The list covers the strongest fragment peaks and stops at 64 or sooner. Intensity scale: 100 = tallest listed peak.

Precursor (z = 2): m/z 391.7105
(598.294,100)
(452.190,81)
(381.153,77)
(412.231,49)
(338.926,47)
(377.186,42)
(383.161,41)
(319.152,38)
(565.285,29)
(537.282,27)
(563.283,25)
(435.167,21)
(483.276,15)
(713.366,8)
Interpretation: ALDAGHAK (highly likely)
Modifications: none
Chemical formula: C33H55N11O11
Explained intensity: 40%
Bond coverage: 3 of 7
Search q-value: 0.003
Protein match: 31 kDa immunogenic protein (bcsP31, P0A3T3)
Protein positions: 290-297
Species: Brucella abortus
Order not fixed by the main ion series: A1-L2, G5-K8
Ions assigned:
mz,ion
381.15,int DAGH
412.23,y4
483.28,y5
598.29,y6

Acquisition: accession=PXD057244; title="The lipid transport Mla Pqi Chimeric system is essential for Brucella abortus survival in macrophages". The sample was prepared from Brucella abortus. The sample: material: cell lysate; extract: Strep-tag affinity pull-down of MpcA (MagStrep XT beads). Digested with trypsin. The mass spectrometer used for acquisition was timsTOF Pro.